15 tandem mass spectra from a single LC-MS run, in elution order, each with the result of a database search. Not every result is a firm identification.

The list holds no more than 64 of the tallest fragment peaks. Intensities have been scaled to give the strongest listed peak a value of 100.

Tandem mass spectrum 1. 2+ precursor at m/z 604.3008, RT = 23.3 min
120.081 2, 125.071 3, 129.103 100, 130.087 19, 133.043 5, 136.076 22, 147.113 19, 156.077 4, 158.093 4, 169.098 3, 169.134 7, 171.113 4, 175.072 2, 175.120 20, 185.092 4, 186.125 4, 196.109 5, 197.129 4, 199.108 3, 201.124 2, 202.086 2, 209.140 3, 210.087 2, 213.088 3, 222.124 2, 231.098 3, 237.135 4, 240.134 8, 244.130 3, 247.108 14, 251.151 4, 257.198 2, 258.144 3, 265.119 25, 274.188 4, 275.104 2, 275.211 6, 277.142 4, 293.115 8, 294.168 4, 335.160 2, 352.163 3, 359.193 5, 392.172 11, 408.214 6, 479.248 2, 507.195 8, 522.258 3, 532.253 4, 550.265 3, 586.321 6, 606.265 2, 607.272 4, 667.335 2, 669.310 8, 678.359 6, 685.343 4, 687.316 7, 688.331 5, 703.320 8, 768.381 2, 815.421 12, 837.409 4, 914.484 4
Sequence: EYVHRYPDK selected as M+1
Match confidence: secure, 99%
Other contenders: nothing close
From protein: Glycosyl transferase, group 2 family protein (TDE_1419, Q73MT8)
Annotation: 129.103 (y1-H2O); 130.087 (y1-NH3); 136.076 (immonium Y); 147.113 (y1); 244.130 (y2-H2O); 275.104 (b2-H2O); 293.115 (b2); 359.193 (y3); 408.214 (y6^2+); 522.258 (y4); 532.253 (internal RYPD); 667.335 (b5-H2O); 678.359 (y5); 685.343 (b5); 815.421 (y6); 914.484 (y7)

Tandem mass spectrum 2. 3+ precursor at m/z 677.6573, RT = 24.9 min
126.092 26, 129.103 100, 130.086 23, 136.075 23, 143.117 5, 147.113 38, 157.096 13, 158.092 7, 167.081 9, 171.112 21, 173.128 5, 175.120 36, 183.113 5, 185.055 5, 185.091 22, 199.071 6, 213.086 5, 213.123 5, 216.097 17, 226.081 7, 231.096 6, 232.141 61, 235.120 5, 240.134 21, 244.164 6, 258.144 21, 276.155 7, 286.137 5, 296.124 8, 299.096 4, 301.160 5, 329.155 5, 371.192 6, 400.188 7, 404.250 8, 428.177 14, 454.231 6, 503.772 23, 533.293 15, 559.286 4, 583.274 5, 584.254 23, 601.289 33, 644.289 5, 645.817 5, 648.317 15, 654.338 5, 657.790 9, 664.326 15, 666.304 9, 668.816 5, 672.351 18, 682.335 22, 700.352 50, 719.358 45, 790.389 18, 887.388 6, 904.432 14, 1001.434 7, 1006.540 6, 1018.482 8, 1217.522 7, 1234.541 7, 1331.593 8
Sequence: (ac)-KAETEVPSENNAADEKEK
Match confidence: probable, 90%
Other contenders: nothing close
Error: +3.0 ppm; From protein: Peptidyl-prolyl cis-trans isomerase (TDE_2287, Q73KD1)
Annotation: 129.103 (y1-H2O); 130.086 (y1-NH3); 143.117 (a1); 147.113 (y1); 157.096 (internal PS-CO); 167.081 (internal PS-H2O); 171.112 (b1); 185.091 (internal PS); 213.086 (internal ET-H2O); 231.096 (internal ET); 258.144 (y2-H2O); 276.155 (y2); 371.192 (b3); 404.250 (y3); 428.177 (internal PSEN); 454.231 (b4-H2O); 533.293 (y4); 583.274 (b5-H2O); 584.254 (b5-NH3); 601.289 (b5); 648.317 (y5); 657.790 (y12-NH3^2+); 666.304 (y12^2+); 682.335 (b6-H2O); 700.352 (b6); 719.358 (y6); 790.389 (y7); 904.432 (y8); 1001.434 (y9-NH3); 1018.482 (y9); 1217.522 (y11-NH3); 1234.541 (y11); 1331.593 (y12)

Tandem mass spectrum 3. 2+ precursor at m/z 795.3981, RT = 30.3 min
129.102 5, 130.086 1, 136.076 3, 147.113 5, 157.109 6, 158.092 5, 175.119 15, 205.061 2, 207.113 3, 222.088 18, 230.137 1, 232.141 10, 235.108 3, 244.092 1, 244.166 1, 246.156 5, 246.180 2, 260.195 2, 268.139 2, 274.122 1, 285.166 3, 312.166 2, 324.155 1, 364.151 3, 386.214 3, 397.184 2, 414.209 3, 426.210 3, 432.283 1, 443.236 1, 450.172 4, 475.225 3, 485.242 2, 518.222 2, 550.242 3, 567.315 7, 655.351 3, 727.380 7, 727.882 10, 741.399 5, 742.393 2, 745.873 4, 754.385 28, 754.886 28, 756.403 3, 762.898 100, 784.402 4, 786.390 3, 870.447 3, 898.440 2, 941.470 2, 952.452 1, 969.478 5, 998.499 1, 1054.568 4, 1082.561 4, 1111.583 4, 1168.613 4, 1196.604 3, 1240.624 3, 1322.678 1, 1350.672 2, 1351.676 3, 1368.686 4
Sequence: RQELQENAINM(ox)AR selected as M+1
Match confidence: secure, 99%
Other contenders: nothing close
From protein: Flagellar M-ring protein FliF (fliF, Q73NE0)
Annotation: 157.109 (y1-H2O); 158.092 (y1-NH3); 175.119 (y1); 246.156 (y2); 268.139 (b2-NH3); 285.166 (b2); 386.214 (a3); 397.184 (b3-NH3); 414.209 (b3); 443.236 (y4-CH4SO); 485.242 (b8^2+); 655.351 (b5); 741.399 (y7-CH4SO); 756.403 (a6); 762.898 (p-CH4SO^2+); 784.402 (b6); 786.390 (p-NH3^2+); 870.447 (a7); 898.440 (b7); 952.452 (b8-NH3); 969.478 (b8); 998.499 (y9-CH4SO); 1054.568 (a9); 1082.561 (b9); 1111.583 (y10-CH4SO); 1168.613 (a10); 1196.604 (b10); 1240.624 (y11-CH4SO); 1350.672 (b12-CH4SO); 1351.676 (b12-CH4SO M+1); 1368.686 (y12-CH4SO)

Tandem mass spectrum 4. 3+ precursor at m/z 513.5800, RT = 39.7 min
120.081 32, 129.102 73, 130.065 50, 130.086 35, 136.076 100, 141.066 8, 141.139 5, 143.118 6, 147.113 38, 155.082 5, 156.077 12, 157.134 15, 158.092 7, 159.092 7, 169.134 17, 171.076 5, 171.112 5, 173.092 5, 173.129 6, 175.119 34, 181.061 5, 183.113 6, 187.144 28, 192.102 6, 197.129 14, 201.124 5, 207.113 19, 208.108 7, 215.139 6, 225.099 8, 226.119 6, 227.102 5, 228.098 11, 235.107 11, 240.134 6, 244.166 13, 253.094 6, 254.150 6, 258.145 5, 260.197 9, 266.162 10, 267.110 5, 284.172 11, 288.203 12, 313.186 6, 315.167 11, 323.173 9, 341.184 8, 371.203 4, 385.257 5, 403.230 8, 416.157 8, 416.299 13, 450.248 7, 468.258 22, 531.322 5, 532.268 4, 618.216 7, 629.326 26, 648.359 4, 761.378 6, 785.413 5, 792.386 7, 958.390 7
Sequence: (+26)-IGGSLSDHYDPSHK
Match confidence: probable, 85%
Other contenders: nothing close
Error: +1.3 ppm; From protein: Neutral zinc metallopeptidase (TDE_2163, Q73KQ4)
Annotation: 129.102 (y1-H2O); 130.086 (y1-NH3); 136.076 (immonium Y); 147.113 (y1); 169.134 (a2); 197.129 (b2); 226.119 (y4-NH3^2+); 240.134 (internal GSL-H2O); 254.150 (b3); 258.145 (internal GSL); 266.162 (y2-H2O); 284.172 (y2); 313.186 (a4); 315.167 (internal GGSL); 323.173 (b4-H2O); 341.184 (b4); 371.203 (y3); 416.157 (internal DHY); 450.248 (y4-H2O); 468.258 (y4)

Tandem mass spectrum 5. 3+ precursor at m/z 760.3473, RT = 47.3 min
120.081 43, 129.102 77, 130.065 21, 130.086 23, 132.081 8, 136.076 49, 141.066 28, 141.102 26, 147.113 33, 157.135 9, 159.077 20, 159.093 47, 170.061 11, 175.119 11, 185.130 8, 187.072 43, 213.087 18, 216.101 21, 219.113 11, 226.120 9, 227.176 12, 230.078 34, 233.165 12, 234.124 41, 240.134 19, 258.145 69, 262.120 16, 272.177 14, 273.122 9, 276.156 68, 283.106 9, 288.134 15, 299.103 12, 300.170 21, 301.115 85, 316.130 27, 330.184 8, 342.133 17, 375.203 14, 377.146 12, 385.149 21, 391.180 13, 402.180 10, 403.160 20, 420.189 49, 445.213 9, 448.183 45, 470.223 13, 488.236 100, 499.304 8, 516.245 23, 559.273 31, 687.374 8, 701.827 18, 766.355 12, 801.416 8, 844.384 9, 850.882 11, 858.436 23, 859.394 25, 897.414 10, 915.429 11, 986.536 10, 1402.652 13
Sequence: ADNFIWEADDDKGNKAPDEK selected as M+1
Match confidence: secure, 99%
Other contenders: nothing close
From protein: OmpA family protein (TDE_2028, Q73L37)
Annotation: 120.081 (immonium F); 129.102 (y1-H2O); 130.086 (y1-NH3); 147.113 (y1); 159.077 (a2); 159.093 (immonium W); 187.072 (b2); 213.087 (internal PD); 230.078 (internal DN); 234.124 (internal NF-CO); 258.145 (y2-H2O); 262.120 (internal NF); 272.177 (internal IW-CO); 273.122 (a3); 276.156 (y2); 283.106 (b3-H2O); 288.134 (internal WE-CO); 300.170 (internal IW); 301.115 (b3); 316.130 (internal WE); 342.133 (internal PDE); 375.203 (internal NFI); 377.146 (internal DNF); 391.180 (y3); 420.189 (a4); 448.183 (b4); 470.223 (y4-H2O); 488.236 (y4); 559.273 (y5); 687.374 (y6); 701.827 (y13^2+); 766.355 (y14^2+); 801.416 (y7); 850.882 (y15-NH3^2+); 858.436 (y8); 859.394 (y15^2+); 986.536 (y9); 1402.652 (y13)

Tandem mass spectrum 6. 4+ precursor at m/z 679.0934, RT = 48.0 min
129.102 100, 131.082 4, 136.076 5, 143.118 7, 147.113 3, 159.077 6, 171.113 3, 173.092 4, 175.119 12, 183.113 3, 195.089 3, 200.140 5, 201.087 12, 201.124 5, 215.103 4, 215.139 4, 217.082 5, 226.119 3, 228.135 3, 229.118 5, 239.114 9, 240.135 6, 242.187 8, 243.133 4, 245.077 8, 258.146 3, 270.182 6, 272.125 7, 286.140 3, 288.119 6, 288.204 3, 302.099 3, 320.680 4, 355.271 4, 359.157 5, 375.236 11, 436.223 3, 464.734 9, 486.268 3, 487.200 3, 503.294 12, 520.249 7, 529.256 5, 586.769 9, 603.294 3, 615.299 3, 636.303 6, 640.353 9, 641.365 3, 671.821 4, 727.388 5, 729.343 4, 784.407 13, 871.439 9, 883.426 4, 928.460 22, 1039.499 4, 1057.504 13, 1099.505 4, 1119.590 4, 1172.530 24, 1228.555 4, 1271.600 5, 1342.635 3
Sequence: IKLDEEKNLSAEAVDEGSGSHQSLR selected as M+1
Match confidence: secure, 98%
Other contenders: nothing close
From protein: LysM domain protein (TDE_2281, Q73KD7)
Annotation: 131.082 (internal SA-CO); 143.118 (internal AV-CO); 159.077 (internal SA); 171.113 (internal AV); 173.092 (internal AE-CO); 175.119 (y1); 183.113 (internal LS-H2O); 200.140 (internal NL-CO); 201.087 (internal AE); 201.124 (internal LS); 215.103 (internal VD); 217.082 (internal DE-CO); 228.135 (internal NL); 229.118 (internal LD); 240.135 (internal EK-H2O); 242.187 (b2); 243.133 (y6^3+); 245.077 (internal DE); 258.146 (internal EK); 272.125 (internal AEA); 286.140 (internal AVD); 288.119 (internal SAE); 288.204 (y2); 302.099 (internal DEG); 320.680 (y5^2+); 355.271 (b3); 359.157 (internal SAEA); 375.236 (y3); 436.223 (y8^2+); 464.734 (y9^2+); 486.268 (y4-NH3); 503.294 (y4); 520.249 (y10-H2O^2+); 529.256 (y10^2+); 586.769 (y11^2+); 636.303 (y12^2+); 640.353 (y5); 671.821 (y13^2+); 727.388 (y6); 784.407 (y7); 871.439 (y8); 928.460 (y9); 1039.499 (y10-H2O); 1057.504 (y10); 1172.530 (y11); 1271.600 (y12); 1342.635 (y13)

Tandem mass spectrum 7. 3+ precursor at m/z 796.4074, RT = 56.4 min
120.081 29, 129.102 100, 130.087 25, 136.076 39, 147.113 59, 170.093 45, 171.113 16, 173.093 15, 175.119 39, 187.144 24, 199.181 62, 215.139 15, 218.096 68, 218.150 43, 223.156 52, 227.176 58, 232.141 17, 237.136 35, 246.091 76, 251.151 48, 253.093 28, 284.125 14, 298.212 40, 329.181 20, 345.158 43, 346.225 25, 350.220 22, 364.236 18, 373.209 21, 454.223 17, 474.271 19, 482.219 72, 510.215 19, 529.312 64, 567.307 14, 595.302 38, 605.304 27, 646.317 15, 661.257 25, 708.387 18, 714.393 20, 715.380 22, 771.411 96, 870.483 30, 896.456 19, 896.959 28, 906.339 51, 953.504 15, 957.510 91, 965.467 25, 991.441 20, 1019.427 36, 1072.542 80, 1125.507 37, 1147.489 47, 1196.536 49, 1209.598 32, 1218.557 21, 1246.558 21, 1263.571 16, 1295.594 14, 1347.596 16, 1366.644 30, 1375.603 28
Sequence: NMVHIILNNGAHDSVGGQPTVGR selected as M+1
Match confidence: favoured, 80%
Other contenders: NMVHIILNN(deam)GAHDSVGGQPTVGR, outside chance, 15%
From protein: Phosphonopyruvate decarboxylase, putative (TDE_1414, Q73MU3)
Annotation (best match): 175.119 (y1); 218.096 (a2); 232.141 (y2); 246.091 (b2); 345.158 (b3); 350.220 (internal VHI); 364.236 (internal HII); 454.223 (a4); 482.219 (b4); 529.312 (y5); 567.307 (a5); 595.302 (b5); 605.304 (y12^2+); 708.387 (b6); 714.393 (y7); 771.411 (y8); 870.483 (y9); 896.456 (y18^2+); 896.959 (y18^2+ M+1); 957.510 (y10); 1072.542 (y11); 1209.598 (y12)

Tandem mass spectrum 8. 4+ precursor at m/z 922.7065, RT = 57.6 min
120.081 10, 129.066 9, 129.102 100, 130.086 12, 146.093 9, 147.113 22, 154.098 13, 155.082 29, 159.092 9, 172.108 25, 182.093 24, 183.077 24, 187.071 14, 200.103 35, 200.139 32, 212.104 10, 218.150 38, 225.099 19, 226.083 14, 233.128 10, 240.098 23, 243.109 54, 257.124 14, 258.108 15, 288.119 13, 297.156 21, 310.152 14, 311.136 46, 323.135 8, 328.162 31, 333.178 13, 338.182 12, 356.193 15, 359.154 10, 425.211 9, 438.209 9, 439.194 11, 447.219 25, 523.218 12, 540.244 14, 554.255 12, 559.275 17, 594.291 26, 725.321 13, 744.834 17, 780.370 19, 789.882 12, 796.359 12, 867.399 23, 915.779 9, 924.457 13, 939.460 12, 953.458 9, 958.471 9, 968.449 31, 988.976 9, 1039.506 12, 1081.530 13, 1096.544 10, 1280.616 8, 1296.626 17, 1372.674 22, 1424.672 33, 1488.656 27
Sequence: QAQQTGEAKPAQQELTATGHADKSQLTSWFNDAK selected as M+2
Match confidence: probable, 90%
Other contenders: nothing close
From protein: proton-translocating NAD(P)(+) transhydrogenase (pntB, Q73NG4)
Annotation: 120.081 (immonium F); 129.102 (y1-H2O); 130.086 (y1-NH3); 147.113 (y1); 159.092 (immonium W); 172.108 (a2); 182.093 (b2-H2O); 183.077 (b2-NH3); 187.071 (internal GE); 200.103 (b2); 200.139 (y2-H2O); 218.150 (y2); 240.098 (internal QE-H2O); 257.124 (internal QQ); 258.108 (internal QE); 288.119 (internal TGE); 297.156 (internal PAQ); 310.152 (b3-H2O); 311.136 (b3-NH3); 328.162 (b3); 333.178 (y3); 359.154 (internal TGEA); 425.211 (internal PAQQ); 438.209 (b4-H2O); 439.194 (b4-NH3); 447.219 (y4); 540.244 (b5-NH3); 554.255 (internal PAQQE); 594.291 (y5); 725.321 (b7-H2O); 780.370 (y6); 796.359 (b8-H2O); 867.399 (y7); 924.457 (b9-H2O); 953.458 (y17^2+); 968.449 (y8); 988.976 (y18^2+); 1039.506 (b10); 1081.530 (y9); 1296.626 (y11); 1372.674 (y25^2+)

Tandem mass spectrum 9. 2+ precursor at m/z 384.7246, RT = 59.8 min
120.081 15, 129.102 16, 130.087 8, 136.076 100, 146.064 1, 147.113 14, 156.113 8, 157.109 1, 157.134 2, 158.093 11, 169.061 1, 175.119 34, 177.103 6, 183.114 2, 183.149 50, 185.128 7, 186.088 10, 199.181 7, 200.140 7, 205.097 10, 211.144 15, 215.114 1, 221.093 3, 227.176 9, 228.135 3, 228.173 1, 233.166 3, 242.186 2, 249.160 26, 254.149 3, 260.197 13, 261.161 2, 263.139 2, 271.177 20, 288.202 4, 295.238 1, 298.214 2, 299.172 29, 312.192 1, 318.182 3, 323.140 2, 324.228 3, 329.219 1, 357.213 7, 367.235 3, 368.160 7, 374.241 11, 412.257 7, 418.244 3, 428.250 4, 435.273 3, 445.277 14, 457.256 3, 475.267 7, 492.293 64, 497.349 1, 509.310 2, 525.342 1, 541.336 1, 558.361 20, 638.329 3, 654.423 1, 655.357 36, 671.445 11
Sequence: LIHAGTR(cit)
Match confidence: favoured, 80%
Other contenders: nothing close
Annotation: 158.093 (y1-H2O); 199.181 (a2); 227.176 (b2); 435.273 (b4); 492.293 (b5); 638.329 (y6-NH3); 655.357 (y6)

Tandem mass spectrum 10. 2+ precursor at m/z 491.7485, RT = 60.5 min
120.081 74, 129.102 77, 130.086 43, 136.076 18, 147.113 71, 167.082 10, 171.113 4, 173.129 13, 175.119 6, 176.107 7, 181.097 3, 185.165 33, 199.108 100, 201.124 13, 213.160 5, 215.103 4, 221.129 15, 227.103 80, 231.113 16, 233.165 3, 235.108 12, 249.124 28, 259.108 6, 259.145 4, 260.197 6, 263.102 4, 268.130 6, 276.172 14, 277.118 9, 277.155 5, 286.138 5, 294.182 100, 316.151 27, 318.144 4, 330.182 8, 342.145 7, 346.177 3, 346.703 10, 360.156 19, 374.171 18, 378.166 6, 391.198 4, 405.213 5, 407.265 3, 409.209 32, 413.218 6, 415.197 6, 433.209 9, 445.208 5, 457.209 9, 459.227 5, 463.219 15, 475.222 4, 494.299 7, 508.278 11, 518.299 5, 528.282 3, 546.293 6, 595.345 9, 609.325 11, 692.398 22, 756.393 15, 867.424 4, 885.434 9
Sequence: PEFTVDFK
Match confidence: secure, 99%
Other contenders: nothing close
Error: +1.7 ppm; From protein: Lipoprotein, putative (TDE_0951, Q73P48); Peptide ends: one end was not made by the enzyme
Annotation: 120.081 (immonium F); 129.102 (y1-H2O); 130.086 (y1-NH3); 147.113 (y1); 173.129 (internal TV-CO); 199.108 (a2); 201.124 (internal TV); 215.103 (internal VD); 221.129 (internal FT-CO); 227.103 (b2); 231.113 (internal FT-H2O); 235.108 (internal DF-CO); 249.124 (internal FT); 259.108 (internal EF-H2O); 263.102 (internal DF); 276.172 (y2-H2O); 277.118 (internal EF); 277.155 (y2-NH3); 294.182 (y2); 316.151 (internal TVD); 346.177 (a3); 360.156 (internal EFT-H2O); 374.171 (b3); 378.166 (internal EFT); 391.198 (y3-H2O); 409.209 (y3); 457.209 (b4-H2O); 463.219 (internal FTVD); 475.222 (b4); 508.278 (y4); 609.325 (y5); 756.393 (y6); 867.424 (y7-H2O); 885.434 (y7)

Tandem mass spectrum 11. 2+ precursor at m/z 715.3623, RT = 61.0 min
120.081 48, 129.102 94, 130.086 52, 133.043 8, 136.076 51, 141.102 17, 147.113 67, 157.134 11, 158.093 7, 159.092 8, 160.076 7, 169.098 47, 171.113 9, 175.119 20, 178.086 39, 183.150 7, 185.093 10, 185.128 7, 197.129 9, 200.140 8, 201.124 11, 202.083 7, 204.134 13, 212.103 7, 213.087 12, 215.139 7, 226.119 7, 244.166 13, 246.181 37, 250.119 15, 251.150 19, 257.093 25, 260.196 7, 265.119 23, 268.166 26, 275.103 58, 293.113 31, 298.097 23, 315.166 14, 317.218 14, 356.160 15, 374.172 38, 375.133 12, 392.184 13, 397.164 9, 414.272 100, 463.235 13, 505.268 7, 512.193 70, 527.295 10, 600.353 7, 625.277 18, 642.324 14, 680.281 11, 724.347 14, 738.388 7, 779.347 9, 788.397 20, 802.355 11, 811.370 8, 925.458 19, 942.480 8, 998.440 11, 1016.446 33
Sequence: (ac)-YSVIHC(cam)VDPAVK
Match confidence: probable, 90%
Other contenders: nothing close
Error: +2.0 ppm; From protein: Antigen, putative (TDE_2699, Q73J77)
Annotation: 129.102 (y1-H2O); 130.086 (y1-NH3); 133.043 (immonium C(cam)); 136.076 (immonium Y); 141.102 (internal PA-CO); 147.113 (y1); 169.098 (internal PA); 171.113 (internal AV); 178.086 (a1); 185.093 (internal DP-CO); 213.087 (internal DP); 246.181 (y2); 251.150 (internal IH); 265.119 (a2); 268.166 (internal PAV); 275.103 (b2-H2O); 293.113 (b2); 298.097 (internal HC(cam)); 317.218 (y3); 374.172 (b3-H2O); 375.133 (internal C(cam)VD); 392.184 (b3); 397.164 (internal HC(cam)V); 414.272 (y4); 463.235 (y8^2+); 505.268 (b4); 512.193 (internal HC(cam)VD); 642.324 (b5); 788.397 (y7); 802.355 (b6); 925.458 (y8); 998.440 (b8-H2O); 1016.446 (b8)

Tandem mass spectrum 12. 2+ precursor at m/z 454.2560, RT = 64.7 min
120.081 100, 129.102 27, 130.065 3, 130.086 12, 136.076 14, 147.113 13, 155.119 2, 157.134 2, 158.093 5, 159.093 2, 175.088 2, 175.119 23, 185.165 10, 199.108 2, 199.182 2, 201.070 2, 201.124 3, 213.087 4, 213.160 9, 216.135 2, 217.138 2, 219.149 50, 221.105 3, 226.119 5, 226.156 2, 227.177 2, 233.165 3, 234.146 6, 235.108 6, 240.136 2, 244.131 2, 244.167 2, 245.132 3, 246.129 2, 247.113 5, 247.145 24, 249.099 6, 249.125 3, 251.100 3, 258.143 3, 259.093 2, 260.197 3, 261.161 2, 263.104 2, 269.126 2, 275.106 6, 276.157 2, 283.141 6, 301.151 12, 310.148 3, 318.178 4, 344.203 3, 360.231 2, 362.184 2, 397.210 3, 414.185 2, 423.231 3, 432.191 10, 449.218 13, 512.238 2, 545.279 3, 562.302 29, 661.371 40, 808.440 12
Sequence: VFVIME(me)R
Match confidence: probable, 90%
Other contenders: nothing close
Error: -2.5 ppm; From protein: Protease complex-associated polypeptide (prcA, F7ITJ4)
Annotation: 120.081 (immonium F); 158.093 (y1-NH3); 175.119 (y1); 185.165 (internal VI-CO); 213.160 (internal VI); 217.138 (internal IM-CO); 219.149 (a2); 245.132 (internal IM); 247.113 (internal ME(me)-CO); 247.145 (b2); 275.106 (internal ME(me)); 301.151 (y2-NH3); 318.178 (y2); 344.203 (internal VIM); 360.231 (internal FVI); 432.191 (y3-NH3); 449.218 (y3); 545.279 (y4-NH3); 562.302 (y4); 661.371 (y5); 808.440 (y6)

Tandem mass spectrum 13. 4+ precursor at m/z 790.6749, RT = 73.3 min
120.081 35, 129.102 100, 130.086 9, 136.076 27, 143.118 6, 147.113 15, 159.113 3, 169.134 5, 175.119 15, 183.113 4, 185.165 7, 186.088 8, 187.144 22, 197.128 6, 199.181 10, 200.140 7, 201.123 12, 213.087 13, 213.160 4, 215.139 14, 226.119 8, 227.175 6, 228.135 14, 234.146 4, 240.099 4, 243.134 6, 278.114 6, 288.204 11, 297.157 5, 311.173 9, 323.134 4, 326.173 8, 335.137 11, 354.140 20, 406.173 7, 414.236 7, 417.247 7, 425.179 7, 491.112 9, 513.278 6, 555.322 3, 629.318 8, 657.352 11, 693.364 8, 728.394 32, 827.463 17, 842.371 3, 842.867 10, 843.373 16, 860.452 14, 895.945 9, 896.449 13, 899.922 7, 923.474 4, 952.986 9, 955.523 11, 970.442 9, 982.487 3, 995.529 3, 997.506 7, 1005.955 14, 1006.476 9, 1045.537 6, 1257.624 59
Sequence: KQADTLAVQLSVLGYNAKPYHAGLSDELR selected as M+2
Match confidence: probable, 90%
Other contenders: nothing close
From protein: DNA helicase RecQ (recQ, Q73QW7)
Annotation: 120.081 (b2-H2O^2+); 136.076 (immonium Y); 175.119 (y1); 288.204 (y2); 311.173 (b3-NH3); 335.137 (internal GYN); 406.173 (internal GYNA); 414.236 (b8^2+); 417.247 (y3); 629.318 (y11^2+); 657.352 (b6); 693.364 (y12^2+); 728.394 (b7); 827.463 (b8); 860.452 (y8); 895.945 (y16^2+); 896.449 (y16^2+ M+1); 955.523 (b9); 997.506 (y9); 1045.537 (y19^2+); 1257.624 (y11)

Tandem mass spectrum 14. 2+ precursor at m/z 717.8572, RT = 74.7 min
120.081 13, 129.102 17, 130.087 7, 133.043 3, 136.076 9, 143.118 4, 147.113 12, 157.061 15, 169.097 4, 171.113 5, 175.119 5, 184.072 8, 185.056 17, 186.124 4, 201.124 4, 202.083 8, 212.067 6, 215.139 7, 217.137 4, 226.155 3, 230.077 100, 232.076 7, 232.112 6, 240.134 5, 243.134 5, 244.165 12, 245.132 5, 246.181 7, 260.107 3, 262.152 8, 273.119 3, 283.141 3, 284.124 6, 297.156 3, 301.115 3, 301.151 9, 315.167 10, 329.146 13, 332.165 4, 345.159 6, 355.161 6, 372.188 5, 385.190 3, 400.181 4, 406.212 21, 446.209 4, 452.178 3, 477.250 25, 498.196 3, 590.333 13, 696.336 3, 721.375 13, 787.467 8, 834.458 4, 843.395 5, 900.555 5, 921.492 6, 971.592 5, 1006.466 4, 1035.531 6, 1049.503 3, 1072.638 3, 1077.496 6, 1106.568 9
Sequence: N(deam)NVANSLMIAC(cam)VK
Match confidence: favoured, 65%
Other contenders: NN(deam)VANSLMIAC(cam)VK, outside chance, 30%
From protein: Ornithine carbamoyltransferase, catabolic (arcB, Q73P70)
Annotation (best match): 129.102 (y1-H2O); 130.087 (y1-NH3); 133.043 (immonium C(cam)); 143.118 (internal VA-CO); 147.113 (y1); 171.113 (internal VA); 201.124 (internal SL); 202.083 (a2); 212.067 (b2-H2O); 217.137 (internal LM-CO); 230.077 (b2); 232.076 (internal AC(cam)); 232.112 (internal C(cam)V-CO); 245.132 (internal LM); 246.181 (y2); 260.107 (internal C(cam)V); 273.119 (internal ANS); 297.156 (internal NSL-H2O); 301.151 (a3); 315.167 (internal NSL); 329.146 (b3); 332.165 (internal SLM); 345.159 (internal IAC(cam)); 372.188 (a4); 400.181 (b4); 406.212 (y3); 446.209 (internal NSLM); 477.250 (y4); 590.333 (y5); 696.336 (b7-H2O); 721.375 (y6); 834.458 (y7); 921.492 (y8); 1035.531 (y9); 1106.568 (y10)

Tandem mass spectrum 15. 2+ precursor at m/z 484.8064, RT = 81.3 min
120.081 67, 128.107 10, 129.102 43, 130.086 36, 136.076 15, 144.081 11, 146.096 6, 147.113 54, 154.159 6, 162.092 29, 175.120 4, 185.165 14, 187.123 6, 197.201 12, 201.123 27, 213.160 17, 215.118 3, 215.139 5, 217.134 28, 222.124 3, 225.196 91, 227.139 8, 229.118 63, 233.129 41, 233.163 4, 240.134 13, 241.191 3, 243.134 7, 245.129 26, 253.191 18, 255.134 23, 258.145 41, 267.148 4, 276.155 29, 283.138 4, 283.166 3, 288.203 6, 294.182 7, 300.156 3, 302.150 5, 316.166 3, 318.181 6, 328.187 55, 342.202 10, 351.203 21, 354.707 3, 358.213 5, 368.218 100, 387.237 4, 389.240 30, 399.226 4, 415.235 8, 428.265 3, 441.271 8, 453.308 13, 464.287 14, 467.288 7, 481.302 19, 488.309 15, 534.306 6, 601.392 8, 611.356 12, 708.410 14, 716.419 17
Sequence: (+26)-ILDIVIEK
Match confidence: probable, 90%
Other contenders: nothing close
Error: +3.0 ppm; From protein: Uncharacterized protein (TDE_1231, Q73NC4)
Annotation: 129.102 (y1-H2O); 130.086 (y1-NH3); 147.113 (y1); 225.196 (a2); 253.191 (b2); 258.145 (y2-H2O); 276.155 (y2); 328.187 (internal DIV); 342.202 (internal LDI); 368.218 (b3); 389.240 (y3); 441.271 (internal LDIV); 453.308 (a4); 481.302 (b4); 488.309 (y4); 601.392 (y5); 716.419 (y6)

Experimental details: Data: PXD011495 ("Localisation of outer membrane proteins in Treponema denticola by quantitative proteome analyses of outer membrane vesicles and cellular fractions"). Taxonomy: Treponema denticola ATCC 35405. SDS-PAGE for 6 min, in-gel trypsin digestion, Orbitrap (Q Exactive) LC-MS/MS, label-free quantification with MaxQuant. Sample conditions: strain: ATCC 35405. Proteins were subjected to digestion with trypsin. Instrument: Q Exactive; fragmentation: HCD.